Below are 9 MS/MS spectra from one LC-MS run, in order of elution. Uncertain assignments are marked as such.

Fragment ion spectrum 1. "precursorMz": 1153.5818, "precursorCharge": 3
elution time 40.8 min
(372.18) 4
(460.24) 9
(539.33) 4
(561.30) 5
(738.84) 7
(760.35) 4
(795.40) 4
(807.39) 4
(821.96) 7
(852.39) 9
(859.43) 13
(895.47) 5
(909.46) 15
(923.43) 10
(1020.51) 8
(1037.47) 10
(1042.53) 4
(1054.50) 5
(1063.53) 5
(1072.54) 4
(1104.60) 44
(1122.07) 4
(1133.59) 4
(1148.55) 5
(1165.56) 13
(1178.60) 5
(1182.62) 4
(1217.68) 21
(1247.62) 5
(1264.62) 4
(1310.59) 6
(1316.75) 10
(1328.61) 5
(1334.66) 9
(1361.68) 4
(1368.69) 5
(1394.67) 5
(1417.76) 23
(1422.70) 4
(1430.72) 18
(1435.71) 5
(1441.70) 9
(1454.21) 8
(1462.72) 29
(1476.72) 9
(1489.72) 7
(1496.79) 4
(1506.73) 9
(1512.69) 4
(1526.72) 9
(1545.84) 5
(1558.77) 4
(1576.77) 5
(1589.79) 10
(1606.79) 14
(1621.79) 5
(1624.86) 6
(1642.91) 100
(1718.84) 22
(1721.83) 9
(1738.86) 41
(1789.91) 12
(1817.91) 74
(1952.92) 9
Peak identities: -
Proposed peptide: unidentified

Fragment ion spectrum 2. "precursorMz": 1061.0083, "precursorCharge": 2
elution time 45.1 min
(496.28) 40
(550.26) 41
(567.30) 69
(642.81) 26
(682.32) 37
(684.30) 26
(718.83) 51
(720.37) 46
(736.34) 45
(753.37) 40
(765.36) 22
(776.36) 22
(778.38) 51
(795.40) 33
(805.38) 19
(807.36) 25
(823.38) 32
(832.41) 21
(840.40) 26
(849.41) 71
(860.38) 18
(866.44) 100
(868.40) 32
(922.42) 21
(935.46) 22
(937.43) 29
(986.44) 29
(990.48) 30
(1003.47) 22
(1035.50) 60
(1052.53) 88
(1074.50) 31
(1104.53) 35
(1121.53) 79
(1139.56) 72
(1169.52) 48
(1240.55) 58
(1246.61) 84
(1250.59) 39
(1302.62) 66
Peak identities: b5 at 496.28; b8 at 795.40; b9 at 866.44; b10 at 1052.53; b11 at 1139.56; b12 at 1302.62; b8-NH3 at 778.38; b9-NH3 at 849.41; b10-NH3 at 1035.50; b11-H2O at 1121.53
Proposed peptide: LADPVANNAWSYATNFVPGN - 90%
Chemical formula: C96H137N25O30
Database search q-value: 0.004
Residues whose order the peaks leave open: L1-V5, A6-N8, A13-N20

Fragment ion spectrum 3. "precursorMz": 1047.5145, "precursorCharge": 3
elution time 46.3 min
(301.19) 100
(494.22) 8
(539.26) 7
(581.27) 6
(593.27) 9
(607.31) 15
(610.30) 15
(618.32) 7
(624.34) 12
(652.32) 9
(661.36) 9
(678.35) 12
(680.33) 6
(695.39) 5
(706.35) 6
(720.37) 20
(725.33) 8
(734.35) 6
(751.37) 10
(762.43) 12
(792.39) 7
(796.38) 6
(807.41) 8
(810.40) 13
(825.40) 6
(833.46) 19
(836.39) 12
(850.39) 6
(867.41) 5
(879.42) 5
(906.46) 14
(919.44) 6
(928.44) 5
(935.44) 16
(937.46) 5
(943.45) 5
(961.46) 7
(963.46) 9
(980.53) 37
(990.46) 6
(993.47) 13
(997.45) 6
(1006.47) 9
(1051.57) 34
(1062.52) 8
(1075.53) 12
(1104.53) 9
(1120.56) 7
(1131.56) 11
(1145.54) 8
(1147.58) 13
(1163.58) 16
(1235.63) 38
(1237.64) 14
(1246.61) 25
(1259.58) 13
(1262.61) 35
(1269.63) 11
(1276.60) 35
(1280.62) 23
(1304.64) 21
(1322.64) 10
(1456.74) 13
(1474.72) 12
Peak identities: y3 at 301.19; y6 at 661.36; y7 at 762.43; y8 at 833.46; y11 at 1269.63; b6 at 624.34; b12 at 1322.64; b5-NH3 at 494.22; b6-NH3 at 607.31; b9-NH3 at 1006.47; b12-H2O at 1304.64; b14-NH3++ at 751.37; b21-H2O++ at 1145.54
Proposed peptide: GPIENLFDHLADPVAN[Ammonia-loss]NAWSYATNFVPGK - 15%; else GPIENLFDHLADPVANN[Ammonia-loss]AWSYATNFVPGK - 15%
These differ only in where the modification sits.

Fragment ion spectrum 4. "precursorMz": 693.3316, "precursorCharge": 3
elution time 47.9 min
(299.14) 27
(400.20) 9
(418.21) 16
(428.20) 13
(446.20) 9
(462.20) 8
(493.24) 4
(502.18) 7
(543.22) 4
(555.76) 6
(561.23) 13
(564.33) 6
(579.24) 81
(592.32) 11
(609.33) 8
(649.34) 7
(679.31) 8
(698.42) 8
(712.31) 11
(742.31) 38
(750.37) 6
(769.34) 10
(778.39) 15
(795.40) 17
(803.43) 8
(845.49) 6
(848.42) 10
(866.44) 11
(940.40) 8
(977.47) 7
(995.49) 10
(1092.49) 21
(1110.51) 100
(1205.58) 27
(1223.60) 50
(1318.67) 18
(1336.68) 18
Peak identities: y6 at 579.24; y7 at 742.31; b7 at 609.33; b9 at 795.40; b10 at 866.44; b11 at 995.49; b12 at 1110.51; b13 at 1223.60; b14 at 1336.68; y6-H2O at 561.23; b7-NH3 at 592.32; b8-NH3 at 649.34; b11-H2O at 977.47; b12-H2O at 1092.49; b13-H2O at 1205.58; b14-H2O at 1318.67; internal PGGSF at 446.20
Proposed peptide: VAGNGPLGEAEDLLYPGGSFD - 90%
Chemical formula: C92H136N22O33
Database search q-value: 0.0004
Residues whose order the peaks leave open: V1-L7, G8-E9, P16-D21

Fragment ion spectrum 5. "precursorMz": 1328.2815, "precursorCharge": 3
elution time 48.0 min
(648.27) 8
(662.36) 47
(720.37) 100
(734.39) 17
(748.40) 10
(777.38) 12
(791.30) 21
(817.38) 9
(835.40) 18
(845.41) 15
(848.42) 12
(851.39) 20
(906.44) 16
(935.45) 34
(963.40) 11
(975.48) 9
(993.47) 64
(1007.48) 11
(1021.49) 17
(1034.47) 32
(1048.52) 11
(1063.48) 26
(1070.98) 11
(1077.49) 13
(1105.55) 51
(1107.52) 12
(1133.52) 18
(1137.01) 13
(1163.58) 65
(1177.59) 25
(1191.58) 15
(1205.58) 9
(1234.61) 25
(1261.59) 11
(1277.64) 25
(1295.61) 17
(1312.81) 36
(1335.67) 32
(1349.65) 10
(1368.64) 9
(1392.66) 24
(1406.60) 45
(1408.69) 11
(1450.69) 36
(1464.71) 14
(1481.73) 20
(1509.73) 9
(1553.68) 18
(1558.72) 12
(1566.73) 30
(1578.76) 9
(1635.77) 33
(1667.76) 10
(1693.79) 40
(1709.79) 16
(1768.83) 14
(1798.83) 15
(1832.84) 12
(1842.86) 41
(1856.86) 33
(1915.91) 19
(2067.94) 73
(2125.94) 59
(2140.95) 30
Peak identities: y6 at 662.36; y7 at 777.38; y8 at 848.42; y9 at 935.45; y10 at 1048.52; y11 at 1105.55; y13 at 1277.64; y14 at 1392.66; y15 at 1578.76; y16 at 1635.77; y17 at 1798.83; y20 at 2067.94; y20++ at 1034.47; b9 at 1021.49; b11 at 1205.58; b12 at 1368.64; b13 at 1481.73; b16 at 1768.83; b17 at 1915.91; b13-NH3 at 1464.71; a11 at 1177.59
Proposed peptide: YLGPFS[Formyl]VQTPSYLTGEFPGDYGWDTAGLSADPEAFAK - 15%; else [Formyl]-YLGPFSVQTPSYLTGEFPGDYGWDTAGLSADPEAFAK - 10%; else YLGPFSVQT[Formyl]PSYLTGEFPGDYGWDTAGLSADPEAFAK - 5%
These differ only in where the modification sits.

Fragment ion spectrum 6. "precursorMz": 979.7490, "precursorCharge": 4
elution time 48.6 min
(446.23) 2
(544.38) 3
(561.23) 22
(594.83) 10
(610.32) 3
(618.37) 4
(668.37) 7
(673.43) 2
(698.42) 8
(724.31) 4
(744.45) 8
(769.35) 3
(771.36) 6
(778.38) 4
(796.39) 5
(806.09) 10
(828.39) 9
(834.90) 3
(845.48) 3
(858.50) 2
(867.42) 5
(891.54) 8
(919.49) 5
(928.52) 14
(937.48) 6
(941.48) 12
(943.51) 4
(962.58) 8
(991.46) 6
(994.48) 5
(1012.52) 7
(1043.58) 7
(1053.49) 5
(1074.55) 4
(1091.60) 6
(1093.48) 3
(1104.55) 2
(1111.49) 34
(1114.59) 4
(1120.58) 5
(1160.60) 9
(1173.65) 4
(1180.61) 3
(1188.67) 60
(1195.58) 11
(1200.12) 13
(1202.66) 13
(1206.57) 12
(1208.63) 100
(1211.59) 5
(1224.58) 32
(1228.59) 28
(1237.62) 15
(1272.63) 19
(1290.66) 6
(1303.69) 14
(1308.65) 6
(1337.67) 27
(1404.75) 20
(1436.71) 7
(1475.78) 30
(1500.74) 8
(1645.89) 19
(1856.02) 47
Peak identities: y4 at 544.38; y5 at 673.43; y6 at 744.45; y7 at 891.54; y8 at 962.58; y9 at 1091.60; y10 at 1188.67; y10++ at 594.83; y11 at 1303.69; y12 at 1404.75; y13 at 1475.78; y15 at 1645.89; y17 at 1856.02; y17++ at 928.52; y23++ at 1208.63; y23+++ at 806.09; b7 at 610.32; b9 at 796.39; b10 at 867.42; b12 at 1111.49; b13 at 1224.58; b14 at 1337.67; b15 at 1500.74; y17-H2O++ at 919.49; y23-NH3++ at 1200.12; b9-H2O at 778.38; b12-H2O at 1093.48; b13-H2O at 1206.57; internal PGGSFD at 561.23
Proposed peptide: VAGDGPLGEAEDLLYPGGSFDPLGLATDPEAFAELK[Carbamidomethyl]VK - 65%; else VAGDGPLGEAEDLLYPGGSFDPLGLATDPEAFAELKVK[Carbamidomethyl] - 5%
These differ only in where the modification sits.

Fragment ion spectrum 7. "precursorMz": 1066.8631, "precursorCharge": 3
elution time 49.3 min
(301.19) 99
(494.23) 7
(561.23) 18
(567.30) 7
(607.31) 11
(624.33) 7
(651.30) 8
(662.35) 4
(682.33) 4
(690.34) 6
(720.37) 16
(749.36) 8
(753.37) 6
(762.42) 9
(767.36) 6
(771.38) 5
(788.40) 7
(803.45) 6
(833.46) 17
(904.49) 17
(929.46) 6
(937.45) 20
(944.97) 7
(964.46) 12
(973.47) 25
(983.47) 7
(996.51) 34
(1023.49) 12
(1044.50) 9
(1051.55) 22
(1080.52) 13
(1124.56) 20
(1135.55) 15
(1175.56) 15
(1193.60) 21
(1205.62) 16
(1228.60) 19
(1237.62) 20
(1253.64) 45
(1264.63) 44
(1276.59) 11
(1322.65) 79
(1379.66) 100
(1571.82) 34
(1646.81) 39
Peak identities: y3 at 301.19; y7 at 762.42; y8 at 833.46; y9 at 996.51; y11 at 1253.64; b6 at 624.33; b9 at 1080.52; b10 at 1193.60; b11 at 1264.63; b12 at 1379.66; b12++ at 690.34; b14++ at 788.40; b15 at 1646.81; b18++ at 973.47; b5-NH3 at 494.23; b6-NH3 at 607.31; b10-H2O at 1175.56; b17-NH3++ at 929.46; b18-H2O++ at 964.46
Proposed peptide: GPIENLFDH[Carbamidomethyl]IADPVANNAWAYATNFVPGK - 35%

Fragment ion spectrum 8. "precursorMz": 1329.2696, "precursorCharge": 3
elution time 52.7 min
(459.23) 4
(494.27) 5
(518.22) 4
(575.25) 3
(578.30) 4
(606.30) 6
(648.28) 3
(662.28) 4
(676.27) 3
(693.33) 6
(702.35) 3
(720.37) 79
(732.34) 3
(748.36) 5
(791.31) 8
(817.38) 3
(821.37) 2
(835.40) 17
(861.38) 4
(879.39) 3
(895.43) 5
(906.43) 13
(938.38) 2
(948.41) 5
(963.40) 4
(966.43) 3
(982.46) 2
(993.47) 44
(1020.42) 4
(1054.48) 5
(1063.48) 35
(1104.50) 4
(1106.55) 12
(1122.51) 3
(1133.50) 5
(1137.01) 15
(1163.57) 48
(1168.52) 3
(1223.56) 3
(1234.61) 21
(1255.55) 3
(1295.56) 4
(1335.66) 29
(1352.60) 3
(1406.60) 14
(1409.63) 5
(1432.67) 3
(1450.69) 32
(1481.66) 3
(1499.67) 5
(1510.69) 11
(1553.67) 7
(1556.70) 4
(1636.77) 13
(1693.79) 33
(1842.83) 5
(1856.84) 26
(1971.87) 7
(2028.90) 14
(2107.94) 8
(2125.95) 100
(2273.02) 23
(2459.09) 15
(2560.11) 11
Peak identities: y4 at 494.27; y6 at 720.37; y7 at 835.40; y8 at 906.43; y9 at 993.47; y10 at 1106.55; y11 at 1163.57; y12 at 1234.61; y13 at 1335.66; y14 at 1450.69; y15 at 1636.77; y16 at 1693.79; y17 at 1856.84; y18 at 1971.87; y19 at 2028.90; y20 at 2125.95; y21 at 2273.02; y21++ at 1137.01; y23 at 2459.09; y28++ at 1510.69; b5 at 578.30; b6 at 693.33; b8 at 879.39; b9 at 966.43; b10 at 1063.48; y5-NH3 at 606.30; y6-H2O at 702.35; y14-H2O at 1432.67; y20-H2O at 2107.94; y20-H2O++ at 1054.48; y26-H2O++ at 1409.63; b7-H2O at 732.34; b8-H2O at 861.38; b9-H2O at 948.41; b12-H2O at 1295.56; b17-H2O at 1842.83
Proposed peptide: YLGPFS[Formyl]GESPSYLTGEFPGDYGWDTAGLSADPETFAR - 45%; else [Formyl]-YLGPFSGESPSYLTGEFPGDYGWDTAGLSADPETFAR - 5%
These differ only in where the modification sits.

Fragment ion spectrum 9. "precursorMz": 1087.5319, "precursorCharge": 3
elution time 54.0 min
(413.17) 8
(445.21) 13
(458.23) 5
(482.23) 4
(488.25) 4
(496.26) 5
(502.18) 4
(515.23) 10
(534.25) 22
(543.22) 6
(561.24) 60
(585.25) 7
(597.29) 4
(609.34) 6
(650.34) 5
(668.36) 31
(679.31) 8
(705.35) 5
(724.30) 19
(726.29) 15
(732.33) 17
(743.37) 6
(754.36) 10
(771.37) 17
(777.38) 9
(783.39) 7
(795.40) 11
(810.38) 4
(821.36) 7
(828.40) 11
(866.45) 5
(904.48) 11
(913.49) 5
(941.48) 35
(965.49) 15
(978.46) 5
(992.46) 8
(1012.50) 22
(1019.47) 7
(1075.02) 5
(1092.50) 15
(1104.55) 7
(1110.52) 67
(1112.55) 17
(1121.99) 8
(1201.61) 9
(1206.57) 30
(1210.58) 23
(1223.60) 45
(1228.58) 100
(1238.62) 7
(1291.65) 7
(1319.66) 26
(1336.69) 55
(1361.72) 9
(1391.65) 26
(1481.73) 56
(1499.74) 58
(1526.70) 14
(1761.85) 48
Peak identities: y5 at 534.25; y8 at 821.36; y11 at 1104.55; y12 at 1201.61; y18 at 1761.85; b7 at 609.34; b9 at 795.40; b10 at 866.45; b12 at 1110.52; b13 at 1223.60; b14 at 1336.69; b15 at 1499.74; y7-H2O at 732.33; b9-H2O at 777.38; b11-NH3 at 978.46; b12-H2O at 1092.50; b13-NH3 at 1206.57; b14-NH3 at 1319.66; b15-H2O at 1481.73; internal PEAF at 445.21; internal PGGSFD at 561.24; internal PLGEAE at 597.29
Proposed peptide: VAGNGPLGEAEDLLYPGGSFDPLGLATDPEAFA - 90%
Chemical formula: C147H218N34O50
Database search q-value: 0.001
Residues whose order the peaks leave open: V1-L7, G8-E9, E11-D12, P16-D21, L23-L25, A26-D28, P29-A33

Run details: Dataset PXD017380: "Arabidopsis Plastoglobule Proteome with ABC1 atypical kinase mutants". This one is from Arabidopsis thaliana. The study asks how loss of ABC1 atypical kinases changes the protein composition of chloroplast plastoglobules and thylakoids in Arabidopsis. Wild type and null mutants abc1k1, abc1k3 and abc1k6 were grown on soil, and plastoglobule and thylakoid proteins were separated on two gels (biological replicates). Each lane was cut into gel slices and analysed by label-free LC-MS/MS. Experimental condition: strain: Col-0; time: 2.5 weeks growth; medium: soil, 16 hour photoperiod. The protein sample was treated with trypsin for digestion. The peptides were measured on Q Exactive.